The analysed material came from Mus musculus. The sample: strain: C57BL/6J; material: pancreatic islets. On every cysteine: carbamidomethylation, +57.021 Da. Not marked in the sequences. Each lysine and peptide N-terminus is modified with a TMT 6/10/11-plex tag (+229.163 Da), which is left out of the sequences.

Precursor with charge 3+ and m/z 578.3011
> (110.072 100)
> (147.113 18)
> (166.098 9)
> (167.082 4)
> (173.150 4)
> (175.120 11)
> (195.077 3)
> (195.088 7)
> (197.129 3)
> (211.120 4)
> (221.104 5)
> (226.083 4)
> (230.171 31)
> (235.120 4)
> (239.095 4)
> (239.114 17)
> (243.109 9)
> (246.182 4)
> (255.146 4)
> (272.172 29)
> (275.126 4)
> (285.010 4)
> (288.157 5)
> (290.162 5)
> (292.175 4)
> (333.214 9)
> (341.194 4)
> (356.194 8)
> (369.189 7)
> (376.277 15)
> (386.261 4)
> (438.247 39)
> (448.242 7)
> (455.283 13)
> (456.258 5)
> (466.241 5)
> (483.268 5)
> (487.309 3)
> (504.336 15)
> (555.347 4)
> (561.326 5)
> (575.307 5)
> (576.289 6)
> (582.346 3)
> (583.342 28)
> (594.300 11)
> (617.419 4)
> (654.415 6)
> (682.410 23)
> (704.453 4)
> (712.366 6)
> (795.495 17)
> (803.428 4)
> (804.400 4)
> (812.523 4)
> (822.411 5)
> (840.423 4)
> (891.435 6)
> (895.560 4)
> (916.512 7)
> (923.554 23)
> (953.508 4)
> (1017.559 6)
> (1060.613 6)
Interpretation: PQQVIQHHPS[Phospho]PR (99%)
Molecular formula: C70[13C]4H119N23[15N]O22P; Calculated monoisotopic mass: 1731.8773 Da; Share of listed intensity explained: 54%; Backbone bonds with an ion: 8 of 11; From protein: Bromodomain-containing protein 4 (Brd4, Q9ESU6); Position in protein: 1039-1050; Neutral mass: 1731.881 Da; Order taken from the database: P1-Q2, H8-S10
Peak labels:
| m/z | ion |
|---|---|
| 175.120 | y1 +R |
| 272.172 | y2 +P |
| 455.283 | b2 +PQ |
| 583.342 | b3 +Q |
| 682.410 | b4 +V |
| 795.495 | b5 +I |
| 923.554 | b6 +Q |
| 1060.613 | b7 +H |
| 255.146 | y2-17 |
| 341.194 | y3-98 |
| 575.307 | y5-98 |
| 288.157 | y5-98(2+) |
| 712.366 | y6-98 |
| 840.423 | y7-98 |
| 953.508 | y8-98 |
| 555.347 | a3 |
| 654.415 | a4 |
| 895.560 | a6 |
| 235.120 | internal HP |
| 275.126 | internal HH |
| 356.194 | internal QQV |
| 110.072 | immonium H |
| 230.171 | tag ion |